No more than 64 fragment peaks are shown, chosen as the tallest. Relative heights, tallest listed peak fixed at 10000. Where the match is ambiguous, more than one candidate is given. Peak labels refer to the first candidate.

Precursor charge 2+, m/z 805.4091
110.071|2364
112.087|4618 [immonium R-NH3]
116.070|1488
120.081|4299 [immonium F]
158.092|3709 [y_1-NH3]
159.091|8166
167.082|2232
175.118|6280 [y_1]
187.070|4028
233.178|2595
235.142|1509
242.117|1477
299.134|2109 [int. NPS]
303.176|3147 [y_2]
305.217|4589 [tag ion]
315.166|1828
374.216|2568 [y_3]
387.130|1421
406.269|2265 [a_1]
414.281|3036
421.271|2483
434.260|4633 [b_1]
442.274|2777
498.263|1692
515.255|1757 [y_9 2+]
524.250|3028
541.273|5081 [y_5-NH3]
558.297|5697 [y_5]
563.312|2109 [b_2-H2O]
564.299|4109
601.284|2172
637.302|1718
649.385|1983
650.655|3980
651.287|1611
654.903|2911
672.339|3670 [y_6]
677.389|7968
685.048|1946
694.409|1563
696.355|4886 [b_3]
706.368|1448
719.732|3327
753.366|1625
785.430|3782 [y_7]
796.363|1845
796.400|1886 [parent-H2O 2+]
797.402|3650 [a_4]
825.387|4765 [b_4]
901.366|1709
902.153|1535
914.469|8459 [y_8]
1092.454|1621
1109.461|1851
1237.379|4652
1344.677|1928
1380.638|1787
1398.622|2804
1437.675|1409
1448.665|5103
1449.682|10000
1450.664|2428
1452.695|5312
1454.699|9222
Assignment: [+304.2071]-EFDELNPSAQR
Confidence: 99%
Elemental formula: C63[13C]7H109N17[15N]2O24
Monoisotopic mass: 1608.8068 Da
Error: -2.0 ppm
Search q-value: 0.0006
Protein's organism: Homo sapiens
Neutral mass: 1608.804 Da
Order taken from the database: P7-S8

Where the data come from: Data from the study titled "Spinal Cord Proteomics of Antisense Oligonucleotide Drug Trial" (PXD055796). The sample was obtained from Homo sapiens. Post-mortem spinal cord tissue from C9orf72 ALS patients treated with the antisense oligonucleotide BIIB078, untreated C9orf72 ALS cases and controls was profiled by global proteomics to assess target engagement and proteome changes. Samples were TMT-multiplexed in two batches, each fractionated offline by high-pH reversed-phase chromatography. Experimental condition: run type: fraction series; material: spinal cord tissue; extract: high-pH reversed-phase peptide fraction; fraction: 43. Digestion of the proteins employed trypsin. The peptide ions were fragmented by HCD; the mass spectrometer was Orbitrap Astral.